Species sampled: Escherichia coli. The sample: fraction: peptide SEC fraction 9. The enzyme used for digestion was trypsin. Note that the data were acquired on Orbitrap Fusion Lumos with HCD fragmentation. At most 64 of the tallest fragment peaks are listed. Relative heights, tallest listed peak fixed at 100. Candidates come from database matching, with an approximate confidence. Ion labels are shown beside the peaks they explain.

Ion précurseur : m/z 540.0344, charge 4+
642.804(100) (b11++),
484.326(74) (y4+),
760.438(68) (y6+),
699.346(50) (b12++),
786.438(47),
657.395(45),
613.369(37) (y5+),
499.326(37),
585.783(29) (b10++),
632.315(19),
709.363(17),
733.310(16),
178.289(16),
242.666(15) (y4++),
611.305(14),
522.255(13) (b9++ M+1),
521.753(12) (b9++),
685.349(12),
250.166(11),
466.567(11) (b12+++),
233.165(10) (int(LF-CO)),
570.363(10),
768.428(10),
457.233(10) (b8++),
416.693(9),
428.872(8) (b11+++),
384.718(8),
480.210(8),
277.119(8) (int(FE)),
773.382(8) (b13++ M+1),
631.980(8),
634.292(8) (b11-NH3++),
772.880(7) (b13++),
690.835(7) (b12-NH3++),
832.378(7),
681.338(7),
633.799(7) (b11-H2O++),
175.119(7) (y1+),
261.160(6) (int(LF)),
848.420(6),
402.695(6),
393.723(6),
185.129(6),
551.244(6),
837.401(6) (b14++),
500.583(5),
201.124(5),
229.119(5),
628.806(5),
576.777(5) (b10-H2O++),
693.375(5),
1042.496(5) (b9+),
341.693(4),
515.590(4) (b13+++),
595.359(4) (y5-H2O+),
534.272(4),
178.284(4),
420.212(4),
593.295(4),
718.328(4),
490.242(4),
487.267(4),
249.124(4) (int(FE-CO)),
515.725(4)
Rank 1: KFDVHTNAEQNLFEPIVR
Match confidence: 0.90
Runners-up: none in contention
Modified residues: none; Molecular formula: C97H149N27O29; Monoisotopic mass: 2156.1015 Da; Intensity explained: 57%; Backbone bonds with an ion: 8 of 17; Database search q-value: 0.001; Protein match: DNA gyrase subunit B (gyrB, P0AES7); Protein's organism: Escherichia coli; Peptide ends: one end was not made by the enzyme; Order taken from the database: K1-A8, P15-V17